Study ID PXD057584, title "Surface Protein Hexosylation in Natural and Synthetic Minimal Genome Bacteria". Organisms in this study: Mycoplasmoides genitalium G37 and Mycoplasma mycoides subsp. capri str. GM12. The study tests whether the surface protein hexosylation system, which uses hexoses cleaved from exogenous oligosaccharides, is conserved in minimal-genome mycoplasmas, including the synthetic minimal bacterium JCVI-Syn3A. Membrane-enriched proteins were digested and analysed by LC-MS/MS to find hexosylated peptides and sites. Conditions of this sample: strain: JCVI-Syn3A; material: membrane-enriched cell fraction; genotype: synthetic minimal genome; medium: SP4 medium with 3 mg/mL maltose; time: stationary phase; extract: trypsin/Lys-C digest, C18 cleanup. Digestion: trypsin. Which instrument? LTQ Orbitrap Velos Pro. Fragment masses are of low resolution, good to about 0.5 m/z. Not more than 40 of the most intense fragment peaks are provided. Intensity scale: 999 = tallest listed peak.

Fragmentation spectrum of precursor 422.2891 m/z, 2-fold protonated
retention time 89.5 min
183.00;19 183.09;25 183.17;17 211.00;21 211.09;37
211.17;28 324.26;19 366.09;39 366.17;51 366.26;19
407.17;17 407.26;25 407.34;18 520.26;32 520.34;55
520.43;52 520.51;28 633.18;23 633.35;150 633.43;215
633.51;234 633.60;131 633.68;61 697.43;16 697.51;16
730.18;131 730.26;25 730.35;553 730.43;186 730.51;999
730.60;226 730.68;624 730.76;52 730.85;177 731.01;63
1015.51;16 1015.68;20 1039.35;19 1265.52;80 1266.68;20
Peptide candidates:
1. LPILLFK 98%
Monoisotopic mass: 842.5630 Da; Mass error: +0.8 ppm; Intensity explained: 32%; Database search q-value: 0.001; Termini: one end was not made by the enzyme
Annotated peaks: a2 = 183.09, b2 = 211.09, b3 = 324.26, y6++ = 366.09, y3 = 407.26, y4 = 520.34, y5 = 633.51, b6 = 697.43, y6 = 730.51